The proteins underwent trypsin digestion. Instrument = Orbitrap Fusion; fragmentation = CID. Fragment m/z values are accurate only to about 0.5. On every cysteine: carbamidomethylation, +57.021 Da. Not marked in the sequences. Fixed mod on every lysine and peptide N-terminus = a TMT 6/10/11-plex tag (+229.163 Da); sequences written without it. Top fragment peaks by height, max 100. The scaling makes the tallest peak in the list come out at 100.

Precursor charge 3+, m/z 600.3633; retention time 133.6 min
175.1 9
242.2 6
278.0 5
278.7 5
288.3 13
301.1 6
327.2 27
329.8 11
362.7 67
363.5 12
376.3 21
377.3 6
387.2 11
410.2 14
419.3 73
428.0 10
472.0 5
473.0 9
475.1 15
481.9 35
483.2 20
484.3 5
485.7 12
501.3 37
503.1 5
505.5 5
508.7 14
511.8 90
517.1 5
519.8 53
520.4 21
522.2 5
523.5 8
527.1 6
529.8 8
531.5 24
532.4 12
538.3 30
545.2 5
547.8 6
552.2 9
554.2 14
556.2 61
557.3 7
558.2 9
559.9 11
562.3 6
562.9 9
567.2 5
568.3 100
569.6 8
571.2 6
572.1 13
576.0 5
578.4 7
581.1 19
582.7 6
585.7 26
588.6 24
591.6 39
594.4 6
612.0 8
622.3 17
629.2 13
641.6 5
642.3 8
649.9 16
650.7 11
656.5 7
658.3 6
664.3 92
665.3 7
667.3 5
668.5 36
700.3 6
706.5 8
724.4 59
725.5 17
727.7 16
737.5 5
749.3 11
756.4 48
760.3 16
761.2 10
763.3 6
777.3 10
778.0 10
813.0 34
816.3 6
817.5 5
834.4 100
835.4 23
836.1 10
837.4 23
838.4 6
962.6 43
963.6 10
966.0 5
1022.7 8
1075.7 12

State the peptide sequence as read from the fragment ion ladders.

The neutral mass is 1798.068 Da for the 3+ precursor at m/z 600.3633.

y series (read from the C-terminus; start 19.018, water plus a proton):
y1 175.1: +156.1 = R
y2 288.3: +113.2 = L/I
y3 387.2: +98.9 = V
y4 501.3: +114.1 = N
y5 664.3: +163.0 = Y
y6 777.3: +113.0 = L/I
y7 834.4: +57.1 = G
y8 962.6: +128.2 = Q
y9 1075.7: +113.1 = L/I
Beyond the last y ion, up to the whole peptide (MH+): 723.4 = possibly H + K(+229.16), after taking off the terminal +229.16

b ladder, starting at 1.007 for a proton, read from the N-terminus:
b(n) 556.2: +555.2 = maybe Y + Y, after taking off the terminal +229.16
b(n) 724.4: +168.2 = possibly A + P
b(n) 837.4: +113.0 = L/I
b(n) 1022.7: +185.3 = possibly A + N, or G + Q

These steps get as far as <555.2><168.2>LQGLYNVLR, leaving the gaps open. L is written for L/I.

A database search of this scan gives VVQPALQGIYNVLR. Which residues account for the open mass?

555.2 Da is [TMT6plex]-VVQ, whose residues add up to 555.358.
168.2 Da is PA, whose residues add up to 168.090.
Its calculated mass is 1798.067 Da, and the precursor gives 1798.068.

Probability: 99%
Ions assigned: 175.1 (y1), 288.3 (y2), 387.2 (y3), 410.2 (b2-H2O), 481.9 (y8++), 483.2 (b7++ or y4-H2O), 501.3 (y4), 511.8 (b8++), 538.3 (y9++), 556.2 (b3), 557.3 (b3 isotope), 568.3 (b9++), 622.3 (y11++), 649.9 (b10++), 664.3 (y5), 665.3 (y5 isotope), 706.5 (b5-H2O), 724.4 (b5), 725.5 (b5 isotope), 756.4 (b12++), 760.3 (y6-NH3), 761.2 (y6-NH3 isotope), 777.3 (y6), 813.0 (b13++), 834.4 (y7), 835.4 (y7 isotope), 837.4 (b6), 838.4 (b6 isotope), 962.6 (y8), 963.6 (y8 isotope), 1022.7 (b8), 1075.7 (y9)